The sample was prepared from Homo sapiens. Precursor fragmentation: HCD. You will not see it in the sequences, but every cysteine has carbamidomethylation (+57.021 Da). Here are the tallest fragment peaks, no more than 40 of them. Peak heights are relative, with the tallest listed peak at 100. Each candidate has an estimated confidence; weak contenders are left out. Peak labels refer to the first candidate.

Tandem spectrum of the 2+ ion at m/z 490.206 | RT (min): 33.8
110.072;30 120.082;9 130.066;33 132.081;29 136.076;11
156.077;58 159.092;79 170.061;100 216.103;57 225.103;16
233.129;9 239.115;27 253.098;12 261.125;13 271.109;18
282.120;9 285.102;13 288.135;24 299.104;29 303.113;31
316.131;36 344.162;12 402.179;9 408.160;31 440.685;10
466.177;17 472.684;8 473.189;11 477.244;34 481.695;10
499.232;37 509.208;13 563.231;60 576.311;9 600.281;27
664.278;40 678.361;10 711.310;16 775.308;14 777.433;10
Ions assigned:
156.077: y1+
303.113: y2+
466.177: y3+
563.231: y4+
282.120: y4++
664.278: y5+
316.131: b2+
239.115: y2-CH4SO+
285.102: y2-H2O+
402.179: y3-CH4SO+
499.232: y4-CH4SO+
600.281: y5-CH4SO+
775.308: y6-H2O+
288.135: a2+
481.695: parent-NH3++
233.129: int PY-CO
261.125: int PY
408.160: int PYM[+15.9949]
509.208: int TPYM[+15.9949]
110.072: imm(H)
136.076: imm(Y)
159.092: imm(W)
ID: WETPYM[+15.9949]H (confidence 99%)
PTMs: oxidation on M6; Protein: Guanidinoacetate N-methyltransferase (GAMT, Q14353); Species: Homo sapiens; Observed mass: 978.397 Da; Order not shown by the fragments: W1-E2